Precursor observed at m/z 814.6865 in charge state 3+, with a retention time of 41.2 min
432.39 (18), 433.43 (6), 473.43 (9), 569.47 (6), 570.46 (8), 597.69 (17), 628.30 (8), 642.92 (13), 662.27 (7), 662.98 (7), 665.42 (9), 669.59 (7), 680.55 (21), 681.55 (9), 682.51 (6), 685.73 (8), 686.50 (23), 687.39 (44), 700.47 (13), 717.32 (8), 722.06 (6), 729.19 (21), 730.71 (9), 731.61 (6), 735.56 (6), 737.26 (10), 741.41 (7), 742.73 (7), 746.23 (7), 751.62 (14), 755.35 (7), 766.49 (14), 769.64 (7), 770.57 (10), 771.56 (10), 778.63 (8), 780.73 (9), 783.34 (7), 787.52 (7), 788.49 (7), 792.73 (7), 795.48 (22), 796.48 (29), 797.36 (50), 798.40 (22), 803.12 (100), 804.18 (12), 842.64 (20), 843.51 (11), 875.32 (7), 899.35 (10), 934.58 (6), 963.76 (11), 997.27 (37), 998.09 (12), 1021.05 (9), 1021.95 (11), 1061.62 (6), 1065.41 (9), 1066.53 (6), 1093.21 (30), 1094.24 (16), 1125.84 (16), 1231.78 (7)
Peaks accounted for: 432.39 y3 +KER, 934.58 y7, 1065.41 y8 +M, 730.71 y11^2+ +HEK, 842.64 y13^2+ +SH, 899.35 y14^2+ +I, 963.76 y15^2+ +E, 642.92 y15^3+, 1021.05 y16^2+ +D, 1093.21 y18^2+ +GS, 729.19 y18^3+, 628.30 b6-H2O, 741.41 b7-H2O, 997.27 b17-H2O^2+ or b17-NH3^2+, 433.43 y3 iso1, 1066.53 y8 iso1
Proposed peptide: EQGSDEISHHEKMEEEDKER
Certainty: 0.99
Mods: none
Elemental formula: C97H152N30O42S
Calculated monoisotopic mass: 2441.0401 Da
Share of listed intensity explained: 25%
Bonds covered: 9 of 19
Observed mass: 2441.038 Da
Residues the ladder does not order: E1-Q2, G3-S4, S8-H9, H10-K12, E14-D17, K18-R20

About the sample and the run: The sample originates from Homo sapiens. The proteins were cleaved with trypsin. Precursors were fragmented using CID. Low-resolution MS/MS; allow 0.5 m/z on fragment masses.